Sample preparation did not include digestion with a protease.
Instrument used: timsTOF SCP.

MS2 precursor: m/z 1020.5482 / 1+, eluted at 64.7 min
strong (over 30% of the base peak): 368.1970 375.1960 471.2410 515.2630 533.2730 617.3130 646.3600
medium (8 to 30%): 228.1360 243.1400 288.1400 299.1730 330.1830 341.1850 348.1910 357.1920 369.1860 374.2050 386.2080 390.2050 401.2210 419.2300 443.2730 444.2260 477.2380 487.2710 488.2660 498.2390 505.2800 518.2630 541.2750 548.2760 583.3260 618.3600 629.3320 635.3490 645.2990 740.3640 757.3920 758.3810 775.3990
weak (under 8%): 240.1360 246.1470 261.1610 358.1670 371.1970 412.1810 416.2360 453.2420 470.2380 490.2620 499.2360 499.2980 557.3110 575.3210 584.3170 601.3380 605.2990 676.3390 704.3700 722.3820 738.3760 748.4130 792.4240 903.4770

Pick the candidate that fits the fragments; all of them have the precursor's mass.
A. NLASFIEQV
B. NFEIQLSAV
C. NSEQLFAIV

A, namely NLASFIEQV.

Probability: 0.99
What each peak is: 228.1360 [b2], 243.1400 [int(IE)], 246.1470 [y2], 261.1610 [int(FI)], 299.1730 [b3], 330.1830 [int(SFI-H2O)], 348.1910 [int(SFI)], 368.1970 [b4-H2O], 369.1860 [b4-NH3], 371.1970 [int(IEQ)], 375.1960 [y3], 386.2080 [b4], 390.2050 [int(FIE)], 419.2300 [int(LASF)], 471.2410 [y4-NH3], 477.2380 [int(SFIE)], 488.2660 [y4], 505.2800 [a5], 515.2630 [b5-H2O], 518.2630 [int(FIEQ)], 533.2730 [b5], 617.3130 [y5-H2O], 618.3600 [a6], 629.3320 [b6-NH3], 635.3490 [y5], 646.3600 [b6], 704.3700 [y6-H2O], 722.3820 [y6], 757.3920 [b7-H2O], 758.3810 [b7-NH3], 775.3990 [b7], 903.4770 [b8]